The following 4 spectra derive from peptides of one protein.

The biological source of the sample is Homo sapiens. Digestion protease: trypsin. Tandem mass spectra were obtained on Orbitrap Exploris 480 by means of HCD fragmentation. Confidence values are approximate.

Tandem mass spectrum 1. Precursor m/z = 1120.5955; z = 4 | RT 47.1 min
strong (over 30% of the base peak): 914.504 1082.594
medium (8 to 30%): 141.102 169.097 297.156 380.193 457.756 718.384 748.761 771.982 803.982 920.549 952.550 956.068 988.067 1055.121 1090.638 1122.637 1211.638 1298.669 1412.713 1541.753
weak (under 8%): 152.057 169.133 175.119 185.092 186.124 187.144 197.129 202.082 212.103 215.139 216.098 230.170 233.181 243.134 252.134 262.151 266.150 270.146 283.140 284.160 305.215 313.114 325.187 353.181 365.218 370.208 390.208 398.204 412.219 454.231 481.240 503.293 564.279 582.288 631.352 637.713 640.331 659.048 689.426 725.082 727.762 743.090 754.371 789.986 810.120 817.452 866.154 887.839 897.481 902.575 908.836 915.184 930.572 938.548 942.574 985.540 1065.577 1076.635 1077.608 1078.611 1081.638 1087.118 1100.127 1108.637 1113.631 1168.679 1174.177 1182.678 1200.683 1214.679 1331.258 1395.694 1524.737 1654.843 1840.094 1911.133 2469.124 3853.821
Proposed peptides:
  [TMTpro]-RVEIQM[Oxidation]PK[TMTpro]PAEAPTAPSPAQTLENSEPAPVSQLQSR (0.99)
Ion assignments: y1 at 175.119; y2 at 262.151; y3 at 390.208; y4 at 503.293; y5 at 631.352; y6 at 718.384; y7 at 817.452; y8 at 914.504; y8++ at 457.756; y9 at 985.540; y10 at 1082.594; y11 at 1211.638; y12 at 1298.669; y13 at 1412.713; y14 at 1541.753; y15 at 1654.843; b3 at 689.426; b5 at 930.572; b6 at 1077.608; b8++ at 803.982; b11++ at 952.550; b12++ at 988.067; b12+++ at 659.048; b14++ at 1087.118; b14+++ at 725.082; b15++ at 1122.637; b15+++ at 748.761; b17++ at 1214.679; b17+++ at 810.120; b19+++ at 866.154; b20+++ at 908.836; y8-NH3 at 897.481; y10-NH3 at 1065.577; y13-NH3 at 1395.694; y14-NH3 at 1524.737; b11-CH4SO at 1840.094; b12-CH4SO at 1911.133; b14-NH3++ at 1078.611; b15-H2O++ at 1113.631; a5 at 902.575; internal PA-CO at 141.102; internal PA at 169.097; internal PV-CO at 169.133; internal PS at 185.092; internal TL-CO at 187.144; internal PV at 197.129; internal NS at 202.082; internal TL at 215.139; internal SQ at 216.098; internal EI at 243.134; internal APT-H2O at 252.134; internal PAP at 266.150; internal APT at 270.146; internal PVS at 284.160; internal PAQ at 297.156; internal APSP at 353.181; internal PAPV at 365.218; internal QLQ at 370.208; internal PAQT at 398.204; internal PVSQ at 412.219; internal PTAPS at 454.231; internal PSPAQ at 481.240; internal PSPAQT at 582.288; internal PAQTLE at 640.331; intact tag at 305.215

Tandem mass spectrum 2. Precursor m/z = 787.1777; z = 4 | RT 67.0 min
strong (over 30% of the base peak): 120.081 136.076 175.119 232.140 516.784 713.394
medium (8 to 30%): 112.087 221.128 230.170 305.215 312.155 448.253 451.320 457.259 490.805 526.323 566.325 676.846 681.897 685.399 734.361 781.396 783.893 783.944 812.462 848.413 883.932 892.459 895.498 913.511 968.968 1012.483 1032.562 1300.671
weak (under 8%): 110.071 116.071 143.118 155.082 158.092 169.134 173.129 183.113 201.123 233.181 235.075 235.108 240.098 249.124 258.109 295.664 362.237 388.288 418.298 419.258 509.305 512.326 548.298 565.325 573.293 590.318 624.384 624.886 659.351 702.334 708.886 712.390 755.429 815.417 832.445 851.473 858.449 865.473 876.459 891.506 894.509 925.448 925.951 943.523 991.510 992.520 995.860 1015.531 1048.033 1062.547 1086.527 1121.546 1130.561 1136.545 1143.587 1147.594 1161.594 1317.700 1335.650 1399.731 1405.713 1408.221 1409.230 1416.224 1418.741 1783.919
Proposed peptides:
  [TMTpro]-NEK[TMTpro]APVDFGYVGIDSILEQMRR (0.99)
Ion assignments: y1 at 175.119; y4 at 590.318; y4++ at 295.664; y6 at 832.445; y8 at 1032.562; y8++ at 516.784; y9 at 1147.594; y11 at 1317.700; y11++ at 659.351; y12++ at 708.886; y15 at 1783.919; y15++ at 892.459; y18++ at 1048.033; b1 at 419.258; b2 at 548.298; b3++ at 490.805; b4++ at 526.323; b6++ at 624.384; b7++ at 681.897; b8++ at 755.429; b9++ at 783.944; b10++ at 865.473; b12++ at 943.523; y1-NH3 at 158.092; y4-NH3 at 573.293; y5-NH3 at 702.334; y6-NH3 at 815.417; y8-NH3 at 1015.531; y9-NH3 at 1130.561; y11-NH3 at 1300.671; y12-NH3 at 1399.731; internal SI-CO at 173.129; internal SI-H2O at 183.113; internal SI at 201.123; internal EQ-H2O at 240.098; internal EQ at 258.109; internal PVD at 312.155; imm. R-NH3 at 112.087; imm. F at 120.081; imm. Y at 136.076; intact tag at 305.215; b6++ M+1 at 624.886

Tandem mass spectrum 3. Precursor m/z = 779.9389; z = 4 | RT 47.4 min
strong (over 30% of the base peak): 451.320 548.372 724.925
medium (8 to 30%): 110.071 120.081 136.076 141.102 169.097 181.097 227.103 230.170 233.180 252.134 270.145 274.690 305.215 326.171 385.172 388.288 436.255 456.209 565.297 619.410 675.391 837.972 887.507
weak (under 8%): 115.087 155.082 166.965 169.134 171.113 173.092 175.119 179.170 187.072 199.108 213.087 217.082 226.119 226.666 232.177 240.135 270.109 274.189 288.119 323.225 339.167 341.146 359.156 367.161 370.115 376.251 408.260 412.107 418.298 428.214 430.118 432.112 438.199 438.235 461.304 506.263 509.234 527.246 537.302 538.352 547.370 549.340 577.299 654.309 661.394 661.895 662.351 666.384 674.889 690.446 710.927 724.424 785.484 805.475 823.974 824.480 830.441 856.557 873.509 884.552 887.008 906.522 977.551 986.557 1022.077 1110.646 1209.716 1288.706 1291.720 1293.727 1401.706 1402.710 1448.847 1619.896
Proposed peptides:
  [TMTpro]-MEPPASK[TMTpro]VPEVPTAPATDAAPK[TMTpro] (0.99)
Ion assignments: y1 at 451.320; y2 at 548.372; y2++ at 274.690; y3 at 619.410; y4 at 690.446; y5 at 805.475; y6 at 906.522; y7 at 977.551; b1 at 436.255; b2 at 565.297; b3 at 662.351; b5 at 830.441; b7++ at 675.391; b8 at 1448.847; b8++ at 724.925; b10++ at 837.972; b11++ at 887.507; b13++ at 986.557; b14++ at 1022.077; b7-H2O++ at 666.384; a1 at 408.260; a2 at 537.302; internal PA-CO at 141.102; internal TA-H2O at 155.082; internal PA at 169.097; internal PT-CO at 171.113; internal TA at 173.092; internal PT-H2O at 181.097; internal DA at 187.072; internal PT at 199.108; internal TD at 217.082; internal EP at 227.103; internal APA at 240.135; internal PTA-H2O at 252.134; internal ATD-H2O at 270.109; internal PTA at 270.145; internal ATD at 288.119; internal VPE at 326.171; internal ATDA at 359.156; internal PATD at 385.172; internal PTAPA at 438.235; internal PATDA at 456.209; internal PATDAA at 527.246; internal PPASK[TMTpro] at 785.484; internal PPASK[TMTpro]V at 884.552; intact tag at 305.215

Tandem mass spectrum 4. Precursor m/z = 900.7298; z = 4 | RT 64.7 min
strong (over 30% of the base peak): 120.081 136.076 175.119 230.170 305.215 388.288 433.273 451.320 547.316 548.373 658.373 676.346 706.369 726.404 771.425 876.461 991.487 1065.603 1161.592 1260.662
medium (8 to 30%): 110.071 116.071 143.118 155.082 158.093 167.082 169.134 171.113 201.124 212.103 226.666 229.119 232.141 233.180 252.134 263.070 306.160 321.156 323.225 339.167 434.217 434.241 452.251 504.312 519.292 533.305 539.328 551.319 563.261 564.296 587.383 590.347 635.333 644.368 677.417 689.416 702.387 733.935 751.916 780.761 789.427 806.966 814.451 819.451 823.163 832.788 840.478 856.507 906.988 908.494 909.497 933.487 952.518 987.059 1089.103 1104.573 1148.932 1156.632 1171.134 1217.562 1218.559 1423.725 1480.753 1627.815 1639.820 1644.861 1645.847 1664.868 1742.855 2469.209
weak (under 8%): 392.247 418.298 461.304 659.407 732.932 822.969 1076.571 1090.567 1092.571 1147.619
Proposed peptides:
  [TMTpro]-QAPASRNEK[TMTpro]APVDFGYVGIDSILEQMR (0.99)
Ion assignments: y1 at 175.119; y2 at 306.160; y3 at 434.217; y4 at 563.261; y5 at 676.346; y6 at 789.427; y7 at 876.461; y8 at 991.487; y9 at 1104.573; y10 at 1161.592; y11 at 1260.662; y12 at 1423.725; y13 at 1480.753; y14 at 1627.815; y15 at 1742.855; b1 at 433.273; b2 at 504.312; b13++ at 987.059; b13+++ at 658.373; b15++ at 1089.103; b15+++ at 726.404; b16+++ at 780.761; b18+++ at 832.788; y1-NH3 at 158.093; y6-H2O at 771.425; b10-NH3++ at 822.969; internal GI-CO at 143.118; internal GI at 171.113; internal SI at 201.124; internal ID at 229.119; imm. F at 120.081; imm. Y at 136.076; intact tag at 305.215

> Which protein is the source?
Septin-9 (SEPTIN9, Q9UHD8).

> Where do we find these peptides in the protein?
MEPPASKVPEVPTAPATDAAPK (165-186), RVEIQMPKPAEAPTAPSPAQTLENSEPAPVSQLQSR (187-222), QAPASRNEKAPVDFGYVGIDSILEQMR (263-289), NEKAPVDFGYVGIDSILEQMRR (269-290).

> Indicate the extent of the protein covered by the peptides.
Coverage = 86/586 residues = 15%.